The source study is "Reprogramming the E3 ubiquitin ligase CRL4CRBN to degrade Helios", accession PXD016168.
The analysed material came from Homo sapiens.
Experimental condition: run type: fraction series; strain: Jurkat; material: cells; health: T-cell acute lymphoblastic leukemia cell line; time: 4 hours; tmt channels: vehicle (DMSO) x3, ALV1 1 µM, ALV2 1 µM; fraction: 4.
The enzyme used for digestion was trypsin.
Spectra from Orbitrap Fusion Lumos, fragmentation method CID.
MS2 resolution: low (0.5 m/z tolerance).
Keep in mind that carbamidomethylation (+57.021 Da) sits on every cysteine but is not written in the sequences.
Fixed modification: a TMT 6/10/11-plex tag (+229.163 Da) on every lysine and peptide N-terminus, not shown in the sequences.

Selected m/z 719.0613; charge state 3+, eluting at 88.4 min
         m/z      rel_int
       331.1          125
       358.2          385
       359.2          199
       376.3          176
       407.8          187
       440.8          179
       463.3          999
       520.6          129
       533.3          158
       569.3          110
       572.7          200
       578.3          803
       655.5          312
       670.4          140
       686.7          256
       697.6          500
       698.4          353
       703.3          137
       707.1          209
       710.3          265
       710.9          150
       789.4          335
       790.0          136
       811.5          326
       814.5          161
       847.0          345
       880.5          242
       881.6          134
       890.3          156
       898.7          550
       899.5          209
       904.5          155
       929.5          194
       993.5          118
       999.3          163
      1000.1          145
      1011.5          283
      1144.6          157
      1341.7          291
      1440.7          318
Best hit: EPLEISISQDVHDSK
Assignment confidence: almost certain, 99%
PTMs: only the fixed ones
Calculated monoisotopic mass: 2154.1574 Da
Precursor error: +2.2 ppm
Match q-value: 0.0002
Protein: Intermembrane lipid transfer protein VPS13C (VPS13C, Q709C8)
Protein positions: 1393-1407
Protein's organism: Homo sapiens
Measured neutral mass: 2154.162 Da
Order taken from the database: P2-L3, E4-I5, S6-I7, S8-Q9
Marked peaks:
- y1-H2O or y4++, 358.2
- y1, 376.3
- y5++, 407.8
- y2, 463.3
- b3, 569.3
- y8++, 572.7
- y3, 578.3
- a4, 670.4
- b12++, 789.4
- b5, 811.5
- y5, 814.5
- b13++, 847.0
- b6-H2O, 880.5
- b6-H2O 13C, 881.6
- y14++, 898.7
- y6, 929.5
- b7, 1011.5
- y8, 1144.6
- b10, 1341.7
- b11, 1440.7